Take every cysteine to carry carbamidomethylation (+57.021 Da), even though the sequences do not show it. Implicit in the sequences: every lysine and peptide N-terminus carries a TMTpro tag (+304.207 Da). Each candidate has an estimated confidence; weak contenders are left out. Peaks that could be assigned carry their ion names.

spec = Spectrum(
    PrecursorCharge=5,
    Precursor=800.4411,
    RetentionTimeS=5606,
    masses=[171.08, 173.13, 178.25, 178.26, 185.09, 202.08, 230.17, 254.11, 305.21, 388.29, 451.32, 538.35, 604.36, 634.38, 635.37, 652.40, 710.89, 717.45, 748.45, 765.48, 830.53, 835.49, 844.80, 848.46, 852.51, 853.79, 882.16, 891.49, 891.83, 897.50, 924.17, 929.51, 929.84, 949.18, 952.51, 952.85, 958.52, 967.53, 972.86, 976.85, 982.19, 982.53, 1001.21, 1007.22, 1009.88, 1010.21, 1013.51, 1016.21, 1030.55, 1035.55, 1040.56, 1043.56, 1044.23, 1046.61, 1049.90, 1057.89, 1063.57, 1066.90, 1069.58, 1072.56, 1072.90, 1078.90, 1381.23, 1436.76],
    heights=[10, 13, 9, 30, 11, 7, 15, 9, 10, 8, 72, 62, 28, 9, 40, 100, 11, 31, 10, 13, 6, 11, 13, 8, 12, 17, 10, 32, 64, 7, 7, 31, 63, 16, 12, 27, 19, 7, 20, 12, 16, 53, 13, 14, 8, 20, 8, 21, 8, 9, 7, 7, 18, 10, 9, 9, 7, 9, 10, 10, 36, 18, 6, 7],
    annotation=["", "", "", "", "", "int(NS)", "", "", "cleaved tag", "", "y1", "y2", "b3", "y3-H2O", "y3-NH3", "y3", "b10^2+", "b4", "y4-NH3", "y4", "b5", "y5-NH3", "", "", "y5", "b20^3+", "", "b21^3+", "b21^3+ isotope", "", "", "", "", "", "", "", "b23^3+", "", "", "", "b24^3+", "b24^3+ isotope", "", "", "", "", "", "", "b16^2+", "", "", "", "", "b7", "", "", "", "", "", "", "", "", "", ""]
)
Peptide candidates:
- GLEILTDMSRPVQLSDRETLLNSATTSLNSK: 99%
Modifications: only the fixed ones; Molecular formula: C158[13C]14H295N43[15N]4O58S; Calculated mass: 3997.1651 Da; Precursor error: +1.0 ppm; Bonds covered: 15 of 30; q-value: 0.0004; Precursor neutral mass: 3997.169 Da; Residues the ladder does not order: G1-E3, T6-D7, M8-R10, P11-D16, R17-L20, N22-S23

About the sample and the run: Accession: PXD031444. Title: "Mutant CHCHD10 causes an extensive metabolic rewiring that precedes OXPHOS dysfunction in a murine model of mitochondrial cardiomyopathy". Species sampled: Mus musculus. Conditions of this sample: material: heart. Protease used: trypsin. Fragmentation was carried out by HCD, with Orbitrap Fusion Lumos as the instrument.